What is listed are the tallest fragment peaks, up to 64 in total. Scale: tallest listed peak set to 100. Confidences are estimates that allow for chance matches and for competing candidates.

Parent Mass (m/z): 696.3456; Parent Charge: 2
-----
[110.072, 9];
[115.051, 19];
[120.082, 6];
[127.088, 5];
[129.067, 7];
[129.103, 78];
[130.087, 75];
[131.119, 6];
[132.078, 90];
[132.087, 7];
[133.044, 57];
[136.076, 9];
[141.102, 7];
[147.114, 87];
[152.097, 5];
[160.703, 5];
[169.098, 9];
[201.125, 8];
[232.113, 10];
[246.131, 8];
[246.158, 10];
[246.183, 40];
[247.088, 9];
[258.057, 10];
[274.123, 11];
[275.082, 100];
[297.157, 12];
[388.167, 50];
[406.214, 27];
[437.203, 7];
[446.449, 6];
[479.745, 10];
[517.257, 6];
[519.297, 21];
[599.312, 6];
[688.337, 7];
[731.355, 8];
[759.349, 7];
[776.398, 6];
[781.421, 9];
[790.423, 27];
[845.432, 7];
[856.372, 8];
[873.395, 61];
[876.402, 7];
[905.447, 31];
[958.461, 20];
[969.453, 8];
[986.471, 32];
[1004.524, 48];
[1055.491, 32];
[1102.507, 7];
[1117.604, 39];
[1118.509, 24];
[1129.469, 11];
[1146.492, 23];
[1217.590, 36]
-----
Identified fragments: 147.11 (y1 +K), 246.18 (y2 +V), 406.21 (y3 +C(cam)), 519.30 (y4 +L), 790.42 (y6 +RD), 905.45 (y7 +D), 1004.52 (y8 +V), 1117.60 (y9 +L), 275.08 (b2 +NC(cam)), 388.17 (b3 +L), 873.40 (b7), 437.20 (b7(2+)), 986.47 (b8 +L), 1146.49 (b9 +C(cam)), 129.10 (y1-18), 130.09 (y1-17), 258.06 (b2-17), 856.37 (b7-17), 969.45 (b8-17), 1129.47 (b9-17), 247.09 (a2), 1118.51 (a9), 274.12 (internal C(cam)L), 133.04 (imm. C(cam))
Call: NC(cam)LVDRDLC(cam)VK (confident, 99%)
Monoisotopic mass: 1390.6697 Da
Share of listed intensity explained: 68%
Backbone bonds with an ion: 8 of 10
Source protein: Cytoplasmic tyrosine-protein kinase BMX (BMX, P51813)
Taxon: Homo sapiens
Observed mass: 1390.677 Da
Order taken from the database: N1-C2, R6-D7

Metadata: The analysed material came from Homo sapiens. Systematic proteome study of the inflammatory response of primary human endothelial cells and fibroblasts stimulated with interleukin 1-beta, with cells fractionated into secreted, cytoplasmic and nuclear proteins. This dataset holds the cytoplasmic fraction of stimulated umbilical vein endothelial cells only; unstimulated controls are in a separate dataset. Recorded for this sample: strain: HUVEC (primary human umbilical vein endothelial cells); material: endothelial cells; treatment: interleukin 1-beta; extract: cytoplasmic fraction; method: Q Exactive, data-dependent acquisition, label-free. The digestion used trypsin. Note that fragmentation was by HCD.